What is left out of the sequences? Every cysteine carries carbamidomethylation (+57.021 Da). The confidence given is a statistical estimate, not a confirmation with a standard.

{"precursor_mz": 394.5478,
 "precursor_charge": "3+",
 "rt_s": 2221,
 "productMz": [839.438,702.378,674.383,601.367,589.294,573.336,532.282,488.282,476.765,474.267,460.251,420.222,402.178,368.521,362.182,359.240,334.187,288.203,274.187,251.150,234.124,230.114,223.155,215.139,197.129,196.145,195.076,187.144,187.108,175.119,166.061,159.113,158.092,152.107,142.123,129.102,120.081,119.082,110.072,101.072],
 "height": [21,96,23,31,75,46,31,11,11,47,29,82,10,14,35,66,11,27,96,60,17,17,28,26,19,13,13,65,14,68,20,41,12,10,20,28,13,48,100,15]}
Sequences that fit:
1) TQLHLDDALR - 99%
Formula: C50H84N16O17
Calculated monoisotopic mass: 1180.6200 Da
Mass error: +1.3 ppm
Matched intensity: 54%
Bonds covered: 8 of 9
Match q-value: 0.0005
Termini: one end was not made by the enzyme
Order taken from the database: T1-Q2
Peak assignments: 110.07 -> immonium H; 702.38 -> y6; 420.22 -> y7(2+); 589.29 -> y5; 175.12 -> y1; 359.24 -> y3; 251.15 -> internal LH; 474.27 -> y4; 532.28 -> y9-NH3(2+); 223.16 -> internal LH-CO; 288.20 -> y2; 839.44 -> y7; 230.11 -> b2; 101.07 -> immonium Q; 158.09 -> y1-NH3; 476.77 -> y8(2+)

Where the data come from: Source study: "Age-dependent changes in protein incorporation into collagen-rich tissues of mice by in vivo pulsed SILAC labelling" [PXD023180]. The sample material stems from Mus musculus. The sample: treatment: pulsed SILAC heavy lysine diet. Proteins were subjected to digestion with trypsin. Fragmentation type: HCD.